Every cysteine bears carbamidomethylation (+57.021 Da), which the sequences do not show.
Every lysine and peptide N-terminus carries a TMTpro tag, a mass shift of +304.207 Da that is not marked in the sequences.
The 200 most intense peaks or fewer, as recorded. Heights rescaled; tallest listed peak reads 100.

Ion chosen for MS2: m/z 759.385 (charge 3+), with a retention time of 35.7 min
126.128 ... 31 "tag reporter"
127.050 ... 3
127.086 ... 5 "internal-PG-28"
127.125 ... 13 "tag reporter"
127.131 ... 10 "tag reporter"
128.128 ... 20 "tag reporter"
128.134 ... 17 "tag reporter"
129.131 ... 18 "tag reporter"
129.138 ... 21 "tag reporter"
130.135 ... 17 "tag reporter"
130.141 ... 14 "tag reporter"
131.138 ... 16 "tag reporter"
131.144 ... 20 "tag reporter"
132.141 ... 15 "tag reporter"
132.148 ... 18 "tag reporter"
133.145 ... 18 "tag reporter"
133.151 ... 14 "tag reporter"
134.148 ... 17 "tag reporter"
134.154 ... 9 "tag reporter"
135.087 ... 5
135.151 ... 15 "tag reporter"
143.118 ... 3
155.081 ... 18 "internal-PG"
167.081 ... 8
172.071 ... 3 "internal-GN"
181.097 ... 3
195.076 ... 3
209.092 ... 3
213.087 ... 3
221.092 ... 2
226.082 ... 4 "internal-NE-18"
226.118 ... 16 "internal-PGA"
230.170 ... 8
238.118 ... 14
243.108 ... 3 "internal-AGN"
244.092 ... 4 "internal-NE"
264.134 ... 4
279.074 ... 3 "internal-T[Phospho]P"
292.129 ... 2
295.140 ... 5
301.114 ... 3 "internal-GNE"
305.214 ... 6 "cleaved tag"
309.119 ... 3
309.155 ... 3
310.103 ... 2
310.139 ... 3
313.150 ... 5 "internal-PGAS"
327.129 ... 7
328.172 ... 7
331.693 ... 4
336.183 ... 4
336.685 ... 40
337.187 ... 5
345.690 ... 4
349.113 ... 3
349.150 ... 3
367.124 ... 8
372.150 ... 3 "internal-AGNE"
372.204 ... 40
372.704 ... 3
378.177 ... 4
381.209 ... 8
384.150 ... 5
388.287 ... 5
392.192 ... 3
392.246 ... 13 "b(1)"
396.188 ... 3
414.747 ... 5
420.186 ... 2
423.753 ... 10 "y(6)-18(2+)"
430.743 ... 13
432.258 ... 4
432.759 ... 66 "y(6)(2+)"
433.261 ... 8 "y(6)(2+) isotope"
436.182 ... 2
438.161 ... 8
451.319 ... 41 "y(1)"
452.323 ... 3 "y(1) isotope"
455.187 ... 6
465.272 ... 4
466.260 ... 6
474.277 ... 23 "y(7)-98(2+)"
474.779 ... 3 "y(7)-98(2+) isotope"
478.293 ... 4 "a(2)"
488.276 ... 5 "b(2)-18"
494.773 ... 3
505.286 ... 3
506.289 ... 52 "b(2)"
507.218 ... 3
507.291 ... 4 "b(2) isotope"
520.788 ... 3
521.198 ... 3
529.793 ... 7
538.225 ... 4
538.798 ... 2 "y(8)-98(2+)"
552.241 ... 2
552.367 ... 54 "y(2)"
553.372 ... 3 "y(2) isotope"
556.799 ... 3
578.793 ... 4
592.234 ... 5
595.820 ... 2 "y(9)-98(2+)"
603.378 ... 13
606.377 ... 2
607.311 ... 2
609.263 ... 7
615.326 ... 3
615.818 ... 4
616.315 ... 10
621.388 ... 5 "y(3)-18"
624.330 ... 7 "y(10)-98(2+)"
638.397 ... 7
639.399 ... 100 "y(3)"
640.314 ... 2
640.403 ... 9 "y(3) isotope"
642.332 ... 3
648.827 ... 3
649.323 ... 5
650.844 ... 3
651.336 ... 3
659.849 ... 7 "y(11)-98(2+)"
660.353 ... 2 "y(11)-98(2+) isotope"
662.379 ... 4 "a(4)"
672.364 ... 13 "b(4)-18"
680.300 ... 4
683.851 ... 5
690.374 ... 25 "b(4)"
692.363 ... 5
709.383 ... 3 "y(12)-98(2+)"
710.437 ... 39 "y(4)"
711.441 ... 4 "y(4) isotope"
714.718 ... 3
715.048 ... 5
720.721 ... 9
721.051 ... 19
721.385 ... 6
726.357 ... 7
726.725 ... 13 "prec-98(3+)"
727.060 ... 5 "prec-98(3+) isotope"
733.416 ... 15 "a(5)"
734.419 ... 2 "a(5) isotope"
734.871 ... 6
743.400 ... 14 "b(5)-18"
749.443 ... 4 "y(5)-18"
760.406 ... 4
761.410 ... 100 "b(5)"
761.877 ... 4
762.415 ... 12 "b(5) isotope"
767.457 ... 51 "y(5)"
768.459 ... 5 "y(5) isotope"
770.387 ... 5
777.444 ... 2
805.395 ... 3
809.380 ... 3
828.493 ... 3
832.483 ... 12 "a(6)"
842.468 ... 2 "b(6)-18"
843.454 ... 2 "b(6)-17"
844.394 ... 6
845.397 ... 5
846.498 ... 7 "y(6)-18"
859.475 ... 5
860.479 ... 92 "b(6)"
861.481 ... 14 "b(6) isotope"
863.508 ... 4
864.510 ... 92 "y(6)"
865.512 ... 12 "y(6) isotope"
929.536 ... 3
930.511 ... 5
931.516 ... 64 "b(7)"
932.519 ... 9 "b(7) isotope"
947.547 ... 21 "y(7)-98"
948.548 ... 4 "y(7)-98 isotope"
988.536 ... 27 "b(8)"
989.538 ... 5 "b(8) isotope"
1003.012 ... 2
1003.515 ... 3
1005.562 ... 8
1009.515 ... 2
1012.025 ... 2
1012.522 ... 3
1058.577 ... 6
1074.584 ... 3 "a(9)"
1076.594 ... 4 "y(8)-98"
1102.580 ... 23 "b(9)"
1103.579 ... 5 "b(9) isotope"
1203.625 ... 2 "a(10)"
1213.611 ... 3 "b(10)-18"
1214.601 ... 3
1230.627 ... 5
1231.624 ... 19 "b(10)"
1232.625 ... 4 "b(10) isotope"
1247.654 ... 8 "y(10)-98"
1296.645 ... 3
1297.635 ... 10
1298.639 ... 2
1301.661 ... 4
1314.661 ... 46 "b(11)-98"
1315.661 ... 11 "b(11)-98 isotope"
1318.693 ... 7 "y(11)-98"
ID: SNPSAVAGNET[Phospho]PGASTK (99%)
Molecular formula: C80[13C]14H157N22[15N]4O36P | Monoisotopic mass: 2275.1343 Da | Matched intensity: 74% | Bonds covered: 15 of 16 | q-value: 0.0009 | Source protein: Tight junction protein 2 (TJP2, Q9UDY2) | Residues: 1017-1033 | Order not shown by the fragments: P3-S4

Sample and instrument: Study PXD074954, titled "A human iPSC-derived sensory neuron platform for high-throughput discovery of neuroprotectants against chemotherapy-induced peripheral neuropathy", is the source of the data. Sample organism: Homo sapiens. Sample conditions: run type: fraction series; extract: Fe-NTA phosphopeptide enrichment; fraction: 16. Cleavage enzyme: trypsin. Data were collected with HCD fragmentation on Orbitrap Ascend.